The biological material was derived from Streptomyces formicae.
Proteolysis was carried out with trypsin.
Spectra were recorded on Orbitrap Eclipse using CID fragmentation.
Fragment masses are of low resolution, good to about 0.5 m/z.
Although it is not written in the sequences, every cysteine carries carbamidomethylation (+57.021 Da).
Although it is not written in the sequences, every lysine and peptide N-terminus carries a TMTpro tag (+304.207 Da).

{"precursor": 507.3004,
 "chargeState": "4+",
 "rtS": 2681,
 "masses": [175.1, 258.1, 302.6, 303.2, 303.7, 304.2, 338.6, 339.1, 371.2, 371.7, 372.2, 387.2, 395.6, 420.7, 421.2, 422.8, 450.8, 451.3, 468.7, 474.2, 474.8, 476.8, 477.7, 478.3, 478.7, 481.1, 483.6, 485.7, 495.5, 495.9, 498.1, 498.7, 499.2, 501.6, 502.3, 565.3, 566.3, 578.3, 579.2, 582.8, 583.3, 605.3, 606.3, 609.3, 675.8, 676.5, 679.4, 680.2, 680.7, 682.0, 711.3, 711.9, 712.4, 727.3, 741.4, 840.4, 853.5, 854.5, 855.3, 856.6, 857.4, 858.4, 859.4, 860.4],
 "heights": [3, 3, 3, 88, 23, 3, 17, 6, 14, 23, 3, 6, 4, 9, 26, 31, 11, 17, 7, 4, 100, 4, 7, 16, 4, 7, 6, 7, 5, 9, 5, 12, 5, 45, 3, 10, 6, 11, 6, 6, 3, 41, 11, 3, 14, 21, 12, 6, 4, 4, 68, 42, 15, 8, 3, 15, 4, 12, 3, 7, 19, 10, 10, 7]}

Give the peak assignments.
303.2 -> y(3)²⁺, 711.3 -> b(9)²⁺, 605.3 -> y(3), 422.8 -> y(6)-H2O²⁺, 676.5 -> y(4) or y(8)²⁺, 338.6 -> y(4)²⁺ or b(4)²⁺, 451.3 -> y(1), 675.8 -> b(8)²⁺, 578.3 -> b(3), 606.3 -> y(3) 13C

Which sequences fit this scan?
1. SDAPGKGEAPGK - strong, 95%

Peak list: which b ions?
b3, b8 and b9.